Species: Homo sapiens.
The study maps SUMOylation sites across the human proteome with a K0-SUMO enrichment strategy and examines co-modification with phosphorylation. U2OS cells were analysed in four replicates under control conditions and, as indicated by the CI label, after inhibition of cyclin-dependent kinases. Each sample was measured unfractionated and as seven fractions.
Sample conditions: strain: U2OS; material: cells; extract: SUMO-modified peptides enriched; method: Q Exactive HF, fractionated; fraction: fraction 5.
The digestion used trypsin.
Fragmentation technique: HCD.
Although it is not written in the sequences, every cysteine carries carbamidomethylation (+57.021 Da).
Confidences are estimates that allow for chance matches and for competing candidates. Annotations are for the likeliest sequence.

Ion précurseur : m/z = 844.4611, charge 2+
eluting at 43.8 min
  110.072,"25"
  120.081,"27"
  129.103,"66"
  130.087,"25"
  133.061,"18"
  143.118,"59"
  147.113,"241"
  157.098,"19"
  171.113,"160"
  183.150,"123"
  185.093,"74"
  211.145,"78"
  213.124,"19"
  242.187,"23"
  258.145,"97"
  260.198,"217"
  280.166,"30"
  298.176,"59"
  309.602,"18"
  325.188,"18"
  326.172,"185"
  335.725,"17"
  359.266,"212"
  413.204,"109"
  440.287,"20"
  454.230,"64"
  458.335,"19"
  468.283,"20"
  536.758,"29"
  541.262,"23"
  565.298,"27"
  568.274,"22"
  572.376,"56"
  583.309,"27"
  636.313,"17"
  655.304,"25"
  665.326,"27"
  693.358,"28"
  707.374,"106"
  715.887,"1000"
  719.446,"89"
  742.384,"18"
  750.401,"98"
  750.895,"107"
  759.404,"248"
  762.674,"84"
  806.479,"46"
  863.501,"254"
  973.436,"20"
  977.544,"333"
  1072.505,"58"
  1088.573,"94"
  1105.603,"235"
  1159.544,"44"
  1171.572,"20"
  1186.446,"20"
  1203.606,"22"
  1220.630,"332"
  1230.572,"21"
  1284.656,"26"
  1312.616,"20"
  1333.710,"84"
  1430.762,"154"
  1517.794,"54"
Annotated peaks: 120.081 = imm(F); 129.103 = y1-H2O; 130.087 = y1-NH3; 143.118 = a2; 147.113 = y1; 157.098 = int SP-CO; 171.113 = b2; 183.150 = int PL-CO; 185.093 = int SP; 211.145 = int PL; 242.187 = y2-H2O; 258.145 = b3; 260.198 = y2; 280.166 = int SPL-H2O; 298.176 = int SPL; 326.172 = int PLD; 359.266 = y3; 413.204 = int SPLD; 440.287 = a5; 454.230 = int PLDQ; 458.335 = y4; 468.283 = b5; 565.298 = b6-H2O; 568.274 = int PLDQN; 572.376 = y5; 583.309 = b6; 693.358 = b7-H2O; 707.374 = y13-NH3 2+; 715.887 = y13 2+; 719.446 = y6; 750.401 = y14-H2O 2+; 750.895 = y14-NH3 2+; 759.404 = y14 2+; 806.479 = y7; 863.501 = y8; 977.544 = y9; 1088.573 = y10-NH3; 1105.603 = y10; 1203.606 = y11-NH3; 1220.630 = y11; 1230.572 = b12; 1312.616 = b13-NH3; 1333.710 = y12; 1430.762 = y13; 1517.794 = y14
ID: VASPLDQNGSFNVVIK, 99%
Theoretical neutral mass: 1686.8941 Da | Error: +8.0 ppm | Bonds covered: 14 of 15